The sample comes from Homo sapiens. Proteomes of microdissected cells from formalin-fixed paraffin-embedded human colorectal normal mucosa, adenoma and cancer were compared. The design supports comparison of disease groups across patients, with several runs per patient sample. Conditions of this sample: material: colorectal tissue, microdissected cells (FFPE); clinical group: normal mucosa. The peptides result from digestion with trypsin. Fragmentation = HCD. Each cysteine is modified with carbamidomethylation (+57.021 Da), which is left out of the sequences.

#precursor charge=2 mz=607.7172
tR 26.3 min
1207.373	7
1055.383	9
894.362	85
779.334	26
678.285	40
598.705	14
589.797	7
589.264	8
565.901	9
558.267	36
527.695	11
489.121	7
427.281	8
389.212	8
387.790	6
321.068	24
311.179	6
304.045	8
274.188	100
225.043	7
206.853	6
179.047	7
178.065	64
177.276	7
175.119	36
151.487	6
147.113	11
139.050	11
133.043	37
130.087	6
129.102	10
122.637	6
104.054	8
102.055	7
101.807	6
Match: CCN[+0.9840]TCEDVR [99%]
Mods: deamidation on N3
Formula: C43H71N15O20S3
Calculated mass: 1213.4162 Da
Error: +3.0 ppm
Bond coverage: 7 of 8
Taxon: Homo sapiens
Fragment ions: {"102.055": "E immonium", "133.043": "a1", "175.119": "y1", "274.188": "y2", "321.068": "b2", "389.212": "y3", "527.695": "y8++", "598.705": "precursor-H2O++", "678.285": "y5", "779.334": "y6", "894.362": "y7"}